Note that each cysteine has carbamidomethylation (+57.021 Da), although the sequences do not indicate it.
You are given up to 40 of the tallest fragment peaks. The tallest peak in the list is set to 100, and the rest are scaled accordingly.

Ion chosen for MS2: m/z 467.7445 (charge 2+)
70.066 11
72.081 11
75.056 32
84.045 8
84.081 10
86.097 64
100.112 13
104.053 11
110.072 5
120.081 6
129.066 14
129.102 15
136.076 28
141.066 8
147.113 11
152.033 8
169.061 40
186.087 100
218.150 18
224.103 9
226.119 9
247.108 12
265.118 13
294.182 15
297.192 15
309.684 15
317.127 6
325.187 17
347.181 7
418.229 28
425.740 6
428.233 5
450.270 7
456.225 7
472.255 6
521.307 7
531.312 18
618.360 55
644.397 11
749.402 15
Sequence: GQMPAGVFK (0.99)
Calculated monoisotopic mass: 933.4742 Da
Precursor error: +0.2 ppm
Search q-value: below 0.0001
Protein match: Menaquinol:cytochrome c reductase cytochrome c subunit (BATR1942_09140, A0ABM5LYE8)
Location: 228-236
Species: Bacillus atrophaeus
Neutral mass: 933.474 Da
Peak identities:
immonium P 70.066
immonium V 72.081
immonium Q-NH3 84.045
immonium K-NH3 84.081
immonium M 104.053
immonium F 120.081
internal AG 129.066
y_1-H2O 129.102
y_1 147.113
b_2-NH3 169.061
b_2 186.087
internal PAG 226.119
y_2 294.182
y_6^2+ 309.684
b_3 317.127
internal PAGV 325.187
y_4 450.270
internal PAGVF 472.255
y_5 521.307
y_6 618.360
y_7 749.402

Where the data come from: The sample was sourced from Bacillus atrophaeus ATCC 9372. enzyme=trypsin. Mass spectrometer: Q Exactive HF.